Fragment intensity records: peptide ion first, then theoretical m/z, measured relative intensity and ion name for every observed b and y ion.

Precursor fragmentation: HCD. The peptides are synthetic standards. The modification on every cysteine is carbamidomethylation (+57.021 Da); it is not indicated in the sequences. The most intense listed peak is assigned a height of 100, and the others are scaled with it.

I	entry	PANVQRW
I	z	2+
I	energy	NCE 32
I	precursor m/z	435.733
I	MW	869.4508
169.097 [27] = b2
205.097 [6] = y1
283.140 [14] = b3
361.198 [6] = y2
382.208 [3] = b4
489.257 [16] = y3
588.325 [22] = y4
702.368 [82] = y5
773.405 [100] = y6

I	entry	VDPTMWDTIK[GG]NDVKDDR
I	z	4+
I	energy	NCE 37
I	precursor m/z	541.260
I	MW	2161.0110
175.119 [51] = y1
215.103 [47] = b2
267.138 [9] = y4^2
290.146 [100] = y2
316.672 [19] = y5^2
405.173 [37] = y3
431.207 [5] = y7^2
533.268 [53] = y4
552.276 [56] = y8^2
608.818 [22] = y9^2
632.336 [42] = y5
649.979 [7] = y15^3
659.341 [25] = y10^2
716.855 [42] = y11^2
747.363 [32] = y6
809.895 [33] = y12^2
861.406 [76] = y7
875.415 [17] = y13^2
925.939 [7] = y14^2
1103.544 [46] = y8
1216.628 [9] = y9
1317.676 [7] = y10
1432.703 [9] = y11

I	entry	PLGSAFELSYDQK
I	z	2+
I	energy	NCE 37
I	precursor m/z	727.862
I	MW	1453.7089
147.113 [31] = y1
211.144 [90] = b2
268.166 [51] = b3
275.171 [61] = y2
355.198 [25] = b4
390.198 [69] = y3
426.235 [21] = b5
553.262 [52] = y4
573.303 [13] = b6
640.294 [100] = y5
702.346 [6] = b7
753.378 [60] = y6
815.430 [5] = b8
882.420 [24] = y7
902.462 [5] = b9
1029.489 [29] = y8
1100.526 [14] = y9
1187.558 [6] = y10
1244.579 [55] = y11
1357.663 [17] = y12